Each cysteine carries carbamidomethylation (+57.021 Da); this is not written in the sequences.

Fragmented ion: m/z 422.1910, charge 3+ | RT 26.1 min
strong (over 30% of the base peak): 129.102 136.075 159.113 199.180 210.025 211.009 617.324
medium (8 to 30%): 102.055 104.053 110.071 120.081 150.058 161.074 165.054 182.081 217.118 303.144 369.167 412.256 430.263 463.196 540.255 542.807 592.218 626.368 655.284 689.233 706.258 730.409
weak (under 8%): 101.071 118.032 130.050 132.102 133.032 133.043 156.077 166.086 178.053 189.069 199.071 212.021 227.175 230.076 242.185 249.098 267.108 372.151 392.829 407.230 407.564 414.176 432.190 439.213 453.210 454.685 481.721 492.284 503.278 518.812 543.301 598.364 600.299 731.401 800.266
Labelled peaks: 166.086 y1 +F, 303.144 y2 +H, 432.190 y3 +E, 592.218 y4 +C, 706.258 y5 +N, 242.185 b2 +KL, 430.263 b4 +TS, 481.721 b8++, 414.176 y3-H2O, 689.233 y5-NH3, 412.256 b4-H2O, 102.055 immonium E, 110.071 immonium H, 120.081 immonium F, 133.043 immonium C(cam)
Call: KLTSENCEHF
Confidence: 0.99
Could also be: -
PTMs: only the fixed ones
Molecular formula: C53H81N15O19S
Theoretical neutral mass: 1263.5554 Da
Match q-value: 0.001
Species: Homo sapiens

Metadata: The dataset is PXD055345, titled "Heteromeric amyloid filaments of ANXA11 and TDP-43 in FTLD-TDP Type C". Sample source (organism): Homo sapiens. Conditions of this sample: material: prefrontal cortex, sarkosyl-insoluble filament extract; clinical group: FTLD-TDP type C; extract: sarkosyl-insoluble, chymotrypsin digest; fraction: 1. Digestion: chymotrypsin. Spectra were recorded on Q Exactive Plus using HCD fragmentation.